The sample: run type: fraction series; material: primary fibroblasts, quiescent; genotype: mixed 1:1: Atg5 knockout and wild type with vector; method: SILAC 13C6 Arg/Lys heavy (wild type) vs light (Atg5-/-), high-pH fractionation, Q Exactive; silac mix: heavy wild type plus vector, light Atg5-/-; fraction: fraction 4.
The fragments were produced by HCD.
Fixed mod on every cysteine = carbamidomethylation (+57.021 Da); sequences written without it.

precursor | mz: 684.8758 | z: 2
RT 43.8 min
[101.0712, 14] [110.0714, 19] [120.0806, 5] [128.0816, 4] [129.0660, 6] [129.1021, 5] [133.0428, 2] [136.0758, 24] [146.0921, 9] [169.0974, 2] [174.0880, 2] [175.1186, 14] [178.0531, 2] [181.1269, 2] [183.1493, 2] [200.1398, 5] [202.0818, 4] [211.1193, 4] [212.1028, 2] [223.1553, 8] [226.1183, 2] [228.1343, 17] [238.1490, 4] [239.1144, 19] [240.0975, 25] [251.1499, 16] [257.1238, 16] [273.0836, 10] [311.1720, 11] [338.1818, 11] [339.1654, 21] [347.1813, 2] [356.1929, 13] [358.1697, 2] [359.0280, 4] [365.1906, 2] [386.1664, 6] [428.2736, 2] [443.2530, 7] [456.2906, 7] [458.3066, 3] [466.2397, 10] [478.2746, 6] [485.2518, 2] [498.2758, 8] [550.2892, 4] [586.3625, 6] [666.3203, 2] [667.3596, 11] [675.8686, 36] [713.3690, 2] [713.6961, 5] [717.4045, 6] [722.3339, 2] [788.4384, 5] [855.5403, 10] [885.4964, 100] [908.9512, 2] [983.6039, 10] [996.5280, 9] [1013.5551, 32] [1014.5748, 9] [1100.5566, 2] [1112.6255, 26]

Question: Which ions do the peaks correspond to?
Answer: a1 = 101.0712, internal-PA = 169.0974, y1 = 175.1186, internal-QV-CO = 200.1398, internal-QP = 226.1183, internal-QV = 228.1343, b2-H2O = 239.1144, b2-NH3 = 240.0975, b2 = 257.1238, b3-H2O = 338.1818, b3-NH3 = 339.1654, b3 = 356.1929, y8++ = 443.2530, y4 = 458.3066, b4-H2O = 466.2397, y5 = 586.3625, parent-H2O++ = 675.8686, y6 = 717.4045, y7 = 788.4384, y8 = 885.4964, y9-NH3 = 996.5280, y9 = 1013.5551, y10 = 1112.6255

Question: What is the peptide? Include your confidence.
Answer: QQVQPAMQAVIR
Estimated probability: 0.99

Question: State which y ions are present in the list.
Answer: y1, y4, y5, y6, y7, y8, y9 and y10.

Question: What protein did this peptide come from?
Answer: Protein Niban 2 (NIBAN2, Q96TA1), residues 295 to 306.

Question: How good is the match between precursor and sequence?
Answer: The error is +2.0 ppm relative to the theoretical m/z of 684.8745.